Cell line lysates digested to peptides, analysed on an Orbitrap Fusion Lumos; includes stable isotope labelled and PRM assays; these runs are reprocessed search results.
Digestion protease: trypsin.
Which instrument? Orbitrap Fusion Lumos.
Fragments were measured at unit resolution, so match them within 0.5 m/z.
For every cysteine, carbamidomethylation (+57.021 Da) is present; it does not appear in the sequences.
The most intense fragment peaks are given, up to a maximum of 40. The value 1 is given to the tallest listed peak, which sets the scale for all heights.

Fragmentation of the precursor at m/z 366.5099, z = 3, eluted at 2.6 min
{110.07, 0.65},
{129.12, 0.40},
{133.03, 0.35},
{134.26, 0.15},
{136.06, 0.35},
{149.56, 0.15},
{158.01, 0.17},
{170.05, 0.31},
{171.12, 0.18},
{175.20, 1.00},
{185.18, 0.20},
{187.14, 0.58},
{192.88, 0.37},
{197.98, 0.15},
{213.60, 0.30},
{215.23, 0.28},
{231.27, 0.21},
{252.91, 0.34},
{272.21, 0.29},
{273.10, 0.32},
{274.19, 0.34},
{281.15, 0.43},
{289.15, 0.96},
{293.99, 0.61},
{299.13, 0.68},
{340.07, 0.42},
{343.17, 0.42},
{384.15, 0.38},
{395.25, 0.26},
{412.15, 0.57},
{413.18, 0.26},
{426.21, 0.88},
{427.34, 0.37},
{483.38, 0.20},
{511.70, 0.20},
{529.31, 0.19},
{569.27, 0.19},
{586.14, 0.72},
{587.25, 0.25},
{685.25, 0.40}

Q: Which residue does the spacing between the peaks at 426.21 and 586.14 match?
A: Peak-to-peak difference 159.93; matches cysteine (C) with carbamidomethylation, residue mass 160.03.

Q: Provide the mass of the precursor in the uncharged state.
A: Result 1096.508 Da; calc: (m/z − 1.00728) × 3.

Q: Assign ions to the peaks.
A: 175.20: y1+ +R, 289.15: y2+ +N, 426.21: y3+ +H, 213.60: y3++, 586.14: y4+ +C, 293.99: y4++, 685.25: y5+ +V, 343.17: y5++, 158.01: y1-NH3+, 395.25: b4-H2O+, 272.21: a3+ or y2-NH3+, 110.07: Imm-H, 587.25: y4+ iso1

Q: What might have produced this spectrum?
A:
1. (pyro)-QSTIVCHNR	near certain

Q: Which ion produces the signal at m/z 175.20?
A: m/z 175.20 is y1+: the last residue (R), charge 1+.

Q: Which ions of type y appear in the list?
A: y1, y2, y3, y4 and y5.

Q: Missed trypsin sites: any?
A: No site was missed.